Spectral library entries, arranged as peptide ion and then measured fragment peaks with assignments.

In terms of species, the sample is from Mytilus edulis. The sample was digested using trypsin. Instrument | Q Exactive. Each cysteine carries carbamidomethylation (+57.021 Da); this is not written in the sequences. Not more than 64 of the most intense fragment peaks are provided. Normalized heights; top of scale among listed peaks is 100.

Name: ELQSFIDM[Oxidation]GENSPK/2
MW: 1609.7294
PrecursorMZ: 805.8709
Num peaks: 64
120.080 23 Imm-F
129.065 8
129.102 17 y1-H2O
136.075 11
147.112 11 y1
171.076 5
197.128 43
198.087 25 int(QS-H2O)
199.070 13
207.112 12 int(SF-CO)
215.138 56 a2
216.097 14 int(QS)
225.122 37 b2-H2O
226.154 10 y2-H2O
233.164 10
235.107 9 int(SF)
242.149 20 int(LQ)
243.132 15 b2
244.164 45 y2
328.127 8
331.196 24 y3
345.155 9 int(QSF-H2O)
346.139 13
353.180 51 b3-H2O
363.166 8 int(QSF)
371.191 14 b3
422.202 54
431.228 5
440.212 31 b4-H2O
445.239 29 y4
458.230 10
459.223 9
541.275 9
569.269 8
574.270 9
586.212 5
587.281 11 b5-H2O
631.304 43 y6
643.804 11
650.204 7
675.800 16 y12-H2O 2+
697.315 8
714.338 46 y7-CH4SO
778.333 49 y7
811.356 10
812.347 12
829.365 81 y8-CH4SO
875.362 8 y8-H2O
876.332 8 y8-NH3
893.363 100 y8
924.438 9
936.946 5
942.450 68 y9-CH4SO
1006.446 81 y9
1089.516 45 y10-CH4SO
1153.511 40 y10
1158.539 8
1159.535 10
1176.546 63 y11-CH4SO
1240.542 65 y11
1287.583 8
1304.606 9 y12-CH4SO
1351.600 7
1368.615 8 y12
Certainty: very high, 99%

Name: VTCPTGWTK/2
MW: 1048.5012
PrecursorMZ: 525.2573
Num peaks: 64
74.060 16 Imm-T
84.044 10
84.081 24 Imm-K-NH3
86.096 20
104.053 42
110.071 9
116.016 4
119.081 25
126.054 3
128.107 22
128.115 3
129.102 23 y1-H2O
130.065 4
130.086 14 y1-NH3
133.042 69 Imm-C(cam)
136.075 38
144.065 4
145.096 4
147.112 25 y1
155.117 8
159.091 8 Imm-W
171.112 3 int(PT-CO)
173.128 38 a2
174.058 3
183.112 13 b2-H2O
199.106 8 int(PT)
201.068 9
201.122 18 b2
219.078 9
227.048 7
230.149 8 y2-H2O
234.089 7 int(TC-CO)
238.117 5 int(PTG-H2O)
247.073 13
248.160 19 y2
256.128 8 int(PTG)
262.084 12 int(TC)
262.138 5
278.111 4
343.143 18 b3-H2O
345.180 10 y6 2+
363.185 11
414.211 20
416.197 6 y7-H2O 2+
425.198 12 y7 2+
434.238 4 y3
442.204 11 int(PTGW)
460.201 4
477.227 11
491.261 23 y4
543.256 3 int(PTGWT)
574.238 4
592.309 22 y5
640.293 15
653.349 4
671.345 8 y6-H2O
689.359 100 y6
803.350 10
831.379 4 y7-H2O
832.363 4 y7-NH3
849.391 32 y7
918.379 17
919.367 7
950.428 10 y8
Certainty: very high, 99%

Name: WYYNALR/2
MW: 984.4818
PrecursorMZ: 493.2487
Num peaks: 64
69.070 5
70.065 39
72.081 16
74.060 4
84.045 10
84.081 19
86.096 81 Imm-L/I
101.071 4
102.055 7
104.053 4
110.071 12
120.080 31
129.102 27
130.050 3
130.065 29
130.086 4
132.080 24
136.075 36 Imm-Y
144.080 3
147.076 7
147.113 6
156.080 12
157.133 8 int(AL-CO)
158.092 11 y1-NH3
159.091 86 Imm-W
169.133 6
170.059 66
175.118 39 y1
179.080 4
183.148 3
185.128 7 int(AL)
187.085 8
199.180 5
215.139 6
243.134 8
244.128 26
246.123 4
248.106 13
250.122 16
260.106 18
271.176 9 y2-NH3
277.132 14
278.112 8 int(YN)
288.202 10 y2
305.127 41
322.154 31 a2
333.122 10
341.181 34
342.214 4 y3-NH3
349.150 11 int(YNA)
350.148 4 b2
359.239 8 y3
385.255 8
456.257 9 y4-NH3
468.189 5
473.281 26 y4
484.736 4 p-NH3 2+
512.212 2 int(YYNA)
571.317 3
619.325 7
636.344 100 y5
782.376 4 y6-NH3
799.406 66 y6
854.410 6
Certainty: very high, 99%